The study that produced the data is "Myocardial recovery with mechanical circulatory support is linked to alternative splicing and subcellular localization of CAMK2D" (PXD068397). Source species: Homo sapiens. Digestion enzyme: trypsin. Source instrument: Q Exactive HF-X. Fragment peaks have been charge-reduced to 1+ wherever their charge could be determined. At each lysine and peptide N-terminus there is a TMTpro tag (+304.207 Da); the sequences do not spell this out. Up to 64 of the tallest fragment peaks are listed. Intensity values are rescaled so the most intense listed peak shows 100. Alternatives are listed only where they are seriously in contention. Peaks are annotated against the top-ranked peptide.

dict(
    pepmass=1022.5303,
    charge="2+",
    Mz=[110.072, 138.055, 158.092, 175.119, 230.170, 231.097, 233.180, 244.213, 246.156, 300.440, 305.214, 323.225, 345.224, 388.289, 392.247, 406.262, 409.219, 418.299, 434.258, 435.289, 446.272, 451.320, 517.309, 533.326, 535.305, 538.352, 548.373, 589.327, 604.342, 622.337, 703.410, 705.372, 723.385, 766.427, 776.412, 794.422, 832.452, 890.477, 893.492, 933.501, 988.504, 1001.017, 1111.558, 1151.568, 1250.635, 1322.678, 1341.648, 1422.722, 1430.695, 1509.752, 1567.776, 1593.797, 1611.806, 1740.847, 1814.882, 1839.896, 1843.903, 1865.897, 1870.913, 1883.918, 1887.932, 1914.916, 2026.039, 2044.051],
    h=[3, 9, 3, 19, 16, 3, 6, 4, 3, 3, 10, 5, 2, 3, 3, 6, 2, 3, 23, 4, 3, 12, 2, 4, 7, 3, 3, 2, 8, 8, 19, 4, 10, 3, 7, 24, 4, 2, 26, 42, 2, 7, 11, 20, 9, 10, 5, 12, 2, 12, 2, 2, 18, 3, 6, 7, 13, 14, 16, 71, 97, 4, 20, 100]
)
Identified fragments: 175.119 y1, 246.156 y2, 345.224 y3, 446.272 y4, 517.309 y5, 604.342 y6, 703.410 y7, 832.452 y8, 933.501 y9, 1151.568 y10, 1250.635 y11, 1422.722 y13, 1509.752 y14, 434.258 b1, 535.305 b2, 622.337 b3, 723.385 b4, 794.422 b5, 893.492 b6, 1111.558 b7, 1341.648 b9, 158.092 y1-NH3, 705.372 b4-H2O, 776.412 b5-H2O, 406.262 a1, 766.427 a5, 2044.051 parent, 305.214 whole tag
ID: ETSTAVW[Dioxidation]TEVSATVAR
Reliability: 90%
Not ruled out: n/a
Modifications: dioxidation on W7; Calculated mass: 2043.0445 Da; Matched intensity: 51%; Bond coverage: 15 of 15; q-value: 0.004; Protein's organism: Homo sapiens